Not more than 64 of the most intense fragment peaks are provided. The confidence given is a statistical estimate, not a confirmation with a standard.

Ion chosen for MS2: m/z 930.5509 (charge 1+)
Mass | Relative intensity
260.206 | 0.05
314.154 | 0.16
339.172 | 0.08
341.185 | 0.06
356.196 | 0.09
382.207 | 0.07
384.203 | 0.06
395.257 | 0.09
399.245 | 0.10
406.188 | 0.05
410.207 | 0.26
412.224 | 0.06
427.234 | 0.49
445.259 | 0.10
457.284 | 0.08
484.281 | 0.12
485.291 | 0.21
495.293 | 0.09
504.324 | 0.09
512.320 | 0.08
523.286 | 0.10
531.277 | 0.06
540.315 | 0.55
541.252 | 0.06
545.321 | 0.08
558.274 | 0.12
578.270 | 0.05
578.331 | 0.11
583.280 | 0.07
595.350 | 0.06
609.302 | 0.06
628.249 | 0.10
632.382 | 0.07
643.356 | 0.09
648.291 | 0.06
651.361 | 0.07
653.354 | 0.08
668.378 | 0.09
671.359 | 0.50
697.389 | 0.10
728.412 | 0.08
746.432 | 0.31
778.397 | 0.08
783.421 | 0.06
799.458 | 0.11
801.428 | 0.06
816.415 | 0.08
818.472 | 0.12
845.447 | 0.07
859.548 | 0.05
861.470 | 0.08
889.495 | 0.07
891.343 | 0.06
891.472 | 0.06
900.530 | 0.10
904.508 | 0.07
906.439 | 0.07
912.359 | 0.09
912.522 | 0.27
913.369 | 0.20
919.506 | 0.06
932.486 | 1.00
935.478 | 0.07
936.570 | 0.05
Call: ALNGAIMKI
Certainty: favoured
Could also be: LAQNLMLK, outside chance
Assigned peaks (top candidate): b6 at 540.32 | b7 at 671.36 | b5 at 427.23 | y7 at 746.43 | b5-NH3 at 410.21 | b8 at 799.46 | b6-NH3 at 523.29 | a5 at 399.25 | b4 at 356.20 | y4 at 504.32 | a7 at 643.36 | b7-H2O at 653.35 | a6 at 512.32 | b4-NH3 at 339.17 | y6 at 632.38

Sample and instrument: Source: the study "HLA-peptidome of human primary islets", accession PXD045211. The sample was obtained from Homo sapiens. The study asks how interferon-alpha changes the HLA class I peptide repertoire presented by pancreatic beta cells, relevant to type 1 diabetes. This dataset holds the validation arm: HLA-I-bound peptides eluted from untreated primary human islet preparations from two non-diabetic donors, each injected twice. Experimental condition: material: pancreatic islets; clinical group: non-diabetic donor; treatment: none (untreated); extract: HLA class I-bound peptides (W6/32 immunoprecipitation). Enzyme: none (no digestion step). These spectra were measured on timsTOF SCP.